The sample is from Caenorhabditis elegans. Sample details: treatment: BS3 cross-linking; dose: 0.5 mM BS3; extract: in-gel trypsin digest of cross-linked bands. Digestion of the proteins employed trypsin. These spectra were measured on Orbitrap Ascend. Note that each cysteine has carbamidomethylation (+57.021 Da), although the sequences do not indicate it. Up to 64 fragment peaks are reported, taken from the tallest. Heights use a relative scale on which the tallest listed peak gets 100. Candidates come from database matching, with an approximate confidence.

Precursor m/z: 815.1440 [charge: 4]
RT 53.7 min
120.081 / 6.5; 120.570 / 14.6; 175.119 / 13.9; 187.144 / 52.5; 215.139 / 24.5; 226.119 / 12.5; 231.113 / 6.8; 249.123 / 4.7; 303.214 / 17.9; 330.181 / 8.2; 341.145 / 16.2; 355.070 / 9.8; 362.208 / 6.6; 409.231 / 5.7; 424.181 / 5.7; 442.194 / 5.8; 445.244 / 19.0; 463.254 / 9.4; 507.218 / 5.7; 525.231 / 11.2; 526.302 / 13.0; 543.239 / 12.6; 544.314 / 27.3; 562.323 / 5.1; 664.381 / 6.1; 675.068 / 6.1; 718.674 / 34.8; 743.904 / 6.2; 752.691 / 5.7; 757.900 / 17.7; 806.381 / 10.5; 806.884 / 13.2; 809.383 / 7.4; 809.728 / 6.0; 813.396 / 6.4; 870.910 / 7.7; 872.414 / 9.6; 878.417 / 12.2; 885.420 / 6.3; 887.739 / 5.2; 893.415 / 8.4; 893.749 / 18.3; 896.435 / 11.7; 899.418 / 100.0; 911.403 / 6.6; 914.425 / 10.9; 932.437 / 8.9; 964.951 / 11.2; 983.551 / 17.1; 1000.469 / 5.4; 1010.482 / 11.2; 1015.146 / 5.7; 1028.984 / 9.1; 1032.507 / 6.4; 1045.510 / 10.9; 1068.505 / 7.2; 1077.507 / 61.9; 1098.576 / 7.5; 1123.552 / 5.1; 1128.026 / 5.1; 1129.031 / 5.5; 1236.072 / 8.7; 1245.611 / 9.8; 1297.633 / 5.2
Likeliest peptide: TIFTVPQDTTPGATSN(+0.98)DLHHLVSVM(+15.99)CDKR, probability 0.98
Modified residues: deamidation on N16 and oxidation on M25 | Calculated monoisotopic mass: 3256.5493 Da | Error: -0.7 ppm | Protein: Condensin complex subunit 1 (dpy-28, Q9U2M1) | Position in protein: 1085-1113 | Species: Caenorhabditis elegans | Measured neutral mass: 3256.547 Da
Matched peaks:
120.081 / 6.5 "imm F"; 120.570 / 14.6 "unknown"; 175.119 / 13.9 "y1"; 187.144 / 52.5 "a2"; 215.139 / 24.5 "b2"; 226.119 / 12.5 "PQ internal"; 231.113 / 6.8 "FT-H2O internal"; 249.123 / 4.7 "FT internal"; 303.214 / 17.9 "y2"; 330.181 / 8.2 "unknown"; 341.145 / 16.2 "PQD internal"; 355.070 / 9.8 "unknown"; 362.208 / 6.6 "b3"; 409.231 / 5.7 "unknown"; 424.181 / 5.7 "unknown"; 442.194 / 5.8 "PQDT internal"; 445.244 / 19.0 "b4-H2O"; 463.254 / 9.4 "b4"; 507.218 / 5.7 "unknown"; 525.231 / 11.2 "unknown"; 526.302 / 13.0 "unknown"; 543.239 / 12.6 "PQDTT internal"; 544.314 / 27.3 "b5-H2O"; 562.323 / 5.1 "b5"; 664.381 / 6.1 "unknown"; 675.068 / 6.1 "unknown"; 718.674 / 34.8 "y19(3+)"; 743.904 / 6.2 "unknown"; 752.691 / 5.7 "unknown"; 757.900 / 17.7 "unknown"; 806.381 / 10.5 "unknown"; 806.884 / 13.2 "unknown"; 809.383 / 7.4 "unknown"; 809.728 / 6.0 "unknown"; 813.396 / 6.4 "y13(2+)"; 870.910 / 7.7 "y14(2+)"; 872.414 / 9.6 "unknown"; 878.417 / 12.2 "unknown"; 885.420 / 6.3 "unknown"; 887.739 / 5.2 "unknown"; 893.415 / 8.4 "unknown"; 893.749 / 18.3 "unknown"; 896.435 / 11.7 "unknown"; 899.418 / 100.0 "y24(3+)"; 911.403 / 6.6 "y7"; 914.425 / 10.9 "y15(2+)"; 932.437 / 8.9 "y25(3+)"; 964.951 / 11.2 "y16(2+)"; 983.551 / 17.1 "unknown"; 1000.469 / 5.4 "y17(2+)"; 1010.482 / 11.2 "y8"; 1015.146 / 5.7 "y27(3+)"; 1028.984 / 9.1 "y18(2+)"; 1032.507 / 6.4 "unknown"; 1045.510 / 10.9 "y19-CH4SO(2+)"; 1068.505 / 7.2 "y19-H2O(2+)"; 1077.507 / 61.9 "y19(2+)"; 1098.576 / 7.5 "unknown"; 1123.552 / 5.1 "y9"; 1128.026 / 5.1 "y20(2+)"; 1129.031 / 5.5 "unknown"; 1236.072 / 8.7 "y22(2+)"; 1245.611 / 9.8 "unknown"; 1297.633 / 5.2 "unknown"